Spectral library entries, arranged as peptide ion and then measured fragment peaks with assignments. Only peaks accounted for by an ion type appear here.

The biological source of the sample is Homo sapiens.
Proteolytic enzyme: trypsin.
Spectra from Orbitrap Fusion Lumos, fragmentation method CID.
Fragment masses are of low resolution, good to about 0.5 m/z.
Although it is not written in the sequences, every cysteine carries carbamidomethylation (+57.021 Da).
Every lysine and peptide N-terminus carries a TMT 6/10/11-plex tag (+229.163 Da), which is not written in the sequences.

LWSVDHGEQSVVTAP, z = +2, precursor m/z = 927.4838
m/z 861.08, Int. 100 <b14-H2O(2+)>; m/z 825.50, Int. 47 <b13-H2O(2+)>; m/z 784.04, Int. 45 <b12(2+)>; m/z 870.05, Int. 37 <b14(2+)>; m/z 834.53, Int. 24 <b13(2+)>
m/z 725.50, Int. 18 <b11-H2O(2+)>; m/z 734.49, Int. 13 <b11(2+)>; m/z 684.96, Int. 3 <b10(2+)>; m/z 641.39, Int. 2 <b9(2+)>; m/z 675.93, Int. 2 <b10-H2O(2+)>
m/z 1467.84, Int. 2 <b11>; m/z 1566.92, Int. 1 <b12>; m/z 1281.73, Int. 1 <b9>; m/z 1153.70, Int. 1 <b8>
How sure: almost certain, 99%

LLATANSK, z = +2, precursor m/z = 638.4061
m/z 933.69, Int. 100 <y7>; m/z 820.55, Int. 87 <y6>; m/z 749.53, Int. 78 <y5>; m/z 456.40, Int. 70 <b2>; m/z 527.45, Int. 66 <b3>
m/z 343.27, Int. 64 <b1>; m/z 629.44, Int. 42 <parent-H2O(2+)>; m/z 577.39, Int. 40 <y3>; m/z 648.45, Int. 33 <y4>; m/z 628.55, Int. 31 <b4>
m/z 315.27, Int. 23 <a1>; m/z 699.52, Int. 23 <b5>; m/z 463.38, Int. 19 <y2>; m/z 376.34, Int. 17 <y1>; m/z 813.60, Int. 17 <b6>
m/z 900.57, Int. 10 <b7>; m/z 428.44, Int. 9 <a2>; m/z 681.55, Int. 8 <b5-H2O>; m/z 821.52, Int. 5 <y6 isotope>; m/z 610.40, Int. 4 <b4-H2O>
m/z 499.50, Int. 4 <a3>; m/z 915.59, Int. 3 <y7-H2O>; m/z 559.37, Int. 3 <y3-H2O>; m/z 802.56, Int. 3 <y6-H2O>; m/z 731.41, Int. 3 <y5-H2O>
m/z 814.61, Int. 3 <b6 isotope>; m/z 785.52, Int. 2 <a6>; m/z 671.52, Int. 2 <a5>; m/z 457.41, Int. 2 <b2 isotope>
How sure: almost certain, 99%

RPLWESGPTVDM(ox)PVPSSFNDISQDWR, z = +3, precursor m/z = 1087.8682
m/z 734.76, Int. 100 <b11(2+)>; m/z 906.34, Int. 54 <b14(2+)>; m/z 998.27, Int. 16 <b16(2+)>; m/z 1229.94, Int. 11 <b20(2+)>; m/z 726.65, Int. 11 <y12(2+)>
m/z 361.26, Int. 11 <y2>; m/z 804.48, Int. 9 <y6>; m/z 1794.99, Int. 9 <y15>; m/z 856.67, Int. 7 <b13(2+)>; m/z 807.95, Int. 7 <b12(2+)>
m/z 824.68, Int. 7 <y14(2+)>; m/z 1615.91, Int. 7 <b12 isotope>; m/z 1614.93, Int. 6 <b12>; m/z 691.47, Int. 6 <y5>; m/z 805.49, Int. 5 <y6 isotope>
m/z 1180.47, Int. 5 <y9>
How sure: highly likely, 95%

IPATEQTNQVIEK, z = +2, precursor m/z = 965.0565
m/z 1587.00, Int. 100 <y12>; m/z 794.05, Int. 31 <y12(2+)>; m/z 343.34, Int. 20 <b1>; m/z 618.51, Int. 14 <y3>; m/z 785.24, Int. 11 <y12-H2O(2+)>
m/z 505.40, Int. 10 <y2>; m/z 1060.77, Int. 10 <y7>; m/z 1188.80, Int. 10 <y8>; m/z 376.39, Int. 9 <y1>; m/z 1587.96, Int. 9 <y12 isotope>
m/z 1424.92, Int. 8 <b11>; m/z 1553.96, Int. 8 <b12>; m/z 1311.85, Int. 8 <b10>; m/z 717.56, Int. 8 <y4>; m/z 315.30, Int. 7 <a1>
m/z 741.53, Int. 6 <b5>; m/z 1317.80, Int. 5 <y9>; m/z 1418.93, Int. 5 <y10>; m/z 869.57, Int. 5 <b6>; m/z 1569.94, Int. 5 <y12-NH3>
m/z 1212.76, Int. 4 <b9>; m/z 845.64, Int. 4 <y5>; m/z 1568.93, Int. 4 <y12-H2O>; m/z 511.46, Int. 2 <b3>; m/z 612.49, Int. 2 <b4>
m/z 870.42, Int. 2 <b6 isotope>; m/z 1084.67, Int. 2 <b8>; m/z 742.44, Int. 1 <b5 isotope>; m/z 1170.76, Int. 1 <y8-H2O>
How sure: almost certain, 99%

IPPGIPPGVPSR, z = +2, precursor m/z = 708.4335
m/z 1073.74, Int. 100 <y11>; m/z 537.39, Int. 45 <b3>; m/z 343.29, Int. 33 <b1>; m/z 315.33, Int. 12 <a1>; m/z 1074.79, Int. 6 <y11 isotope>
m/z 699.52, Int. 6 <parent-H2O(2+)>; m/z 690.53, Int. 5 <b5-NH3>; m/z 679.55, Int. 5 <a5>; m/z 976.64, Int. 5 <y10>; m/z 458.34, Int. 3 <y4>
m/z 879.59, Int. 3 <y9>; m/z 1055.64, Int. 3 <y11-H2O>; m/z 1057.71, Int. 3 <b9>; m/z 359.24, Int. 2 <y3>
How sure: almost certain, 99%

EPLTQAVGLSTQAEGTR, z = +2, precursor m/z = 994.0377
m/z 1629.00, Int. 100 <y16>; m/z 1019.62, Int. 41 <y10>; m/z 1189.77, Int. 24 <y12>; m/z 359.22, Int. 23 <b1>; m/z 1118.74, Int. 23 <y11>
m/z 968.66, Int. 22 <b7>; m/z 869.59, Int. 21 <b6>; m/z 849.52, Int. 18 <y8>; m/z 1418.84, Int. 17 <y14>; m/z 1317.81, Int. 15 <y13>
m/z 1138.80, Int. 14 <b9>; m/z 1654.99, Int. 13 <b14>; m/z 798.54, Int. 12 <b5>; m/z 985.12, Int. 11 <parent-H2O(2+)>; m/z 331.21, Int. 9 <a1>
m/z 1025.66, Int. 8 <b8>; m/z 1629.97, Int. 8 <y16 isotope>; m/z 815.05, Int. 8 <y16(2+)>; m/z 569.37, Int. 7 <b3>; m/z 762.51, Int. 6 <y7>
m/z 333.21, Int. 6 <y3>; m/z 1225.80, Int. 5 <b10>; m/z 962.48, Int. 5 <y9>; m/z 670.47, Int. 5 <b4>; m/z 1454.90, Int. 5 <b12>
m/z 780.53, Int. 5 <b5-H2O>; m/z 533.36, Int. 4 <y5>; m/z 940.75, Int. 4 <a7>; m/z 541.42, Int. 4 <a3>; m/z 1119.61, Int. 3 <y11 isotope>
m/z 969.66, Int. 3 <b7 isotope>; m/z 1813.03, Int. 3 <b16>; m/z 1525.96, Int. 3 <b13>; m/z 1308.87, Int. 3 <b11-H2O>; m/z 652.56, Int. 3 <b4-H2O>
m/z 1611.01, Int. 3 <y16-H2O>; m/z 1020.76, Int. 3 <y10 isotope>; m/z 1300.74, Int. 3 <y13-NH3>; m/z 661.39, Int. 3 <y6>; m/z 841.56, Int. 2 <a6>
m/z 1531.93, Int. 2 <y15>; m/z 456.40, Int. 2 <b2>; m/z 462.25, Int. 2 <y4>; m/z 1318.75, Int. 1 <y13 isotope>; m/z 1419.75, Int. 1 <y14 isotope>
m/z 1636.94, Int. 1 <b14-H2O>; m/z 1326.83, Int. 1 <b11>
How sure: almost certain, 99%